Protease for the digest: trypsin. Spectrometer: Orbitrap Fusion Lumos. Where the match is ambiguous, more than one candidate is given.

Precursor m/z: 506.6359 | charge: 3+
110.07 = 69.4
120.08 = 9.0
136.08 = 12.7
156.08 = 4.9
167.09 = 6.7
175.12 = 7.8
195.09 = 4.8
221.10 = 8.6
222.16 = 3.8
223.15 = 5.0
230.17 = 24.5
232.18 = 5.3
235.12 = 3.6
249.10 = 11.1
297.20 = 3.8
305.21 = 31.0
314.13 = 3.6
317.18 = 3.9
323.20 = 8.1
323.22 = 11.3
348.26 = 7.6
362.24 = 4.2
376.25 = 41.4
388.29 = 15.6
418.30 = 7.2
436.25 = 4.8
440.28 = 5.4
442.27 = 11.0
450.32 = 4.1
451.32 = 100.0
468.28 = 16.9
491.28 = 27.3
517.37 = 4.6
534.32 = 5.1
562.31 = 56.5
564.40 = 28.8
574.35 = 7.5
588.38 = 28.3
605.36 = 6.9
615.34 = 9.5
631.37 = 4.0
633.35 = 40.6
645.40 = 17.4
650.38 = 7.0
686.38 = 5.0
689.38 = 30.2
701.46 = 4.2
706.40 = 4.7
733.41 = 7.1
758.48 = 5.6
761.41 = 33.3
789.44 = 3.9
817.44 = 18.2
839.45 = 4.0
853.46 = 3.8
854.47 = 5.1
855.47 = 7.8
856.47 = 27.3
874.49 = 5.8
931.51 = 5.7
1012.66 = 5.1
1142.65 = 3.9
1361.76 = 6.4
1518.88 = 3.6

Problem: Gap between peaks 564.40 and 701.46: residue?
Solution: Between the peaks lies a gap of 137.06, matching histidine (H), for which the residue mass is 137.06.

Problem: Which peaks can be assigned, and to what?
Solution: 451.32 y1, 564.40 y2, 701.46 y3, 1142.65 y7, 376.25 b1, 574.35 b3, 689.38 b4, 817.44 b5, 348.26 a1, 789.44 a5, 314.13 internal PTD, 110.07 Imm-H, 305.21 whole tag

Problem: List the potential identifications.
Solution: {"[TMTpro]-APTDQHIK[TMTpro]": "very high"}

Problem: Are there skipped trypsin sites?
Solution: No missed sites.

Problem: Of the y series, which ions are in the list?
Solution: y1, y2, y3 and y7.

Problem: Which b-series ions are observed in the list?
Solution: b1, b3, b4 and b5.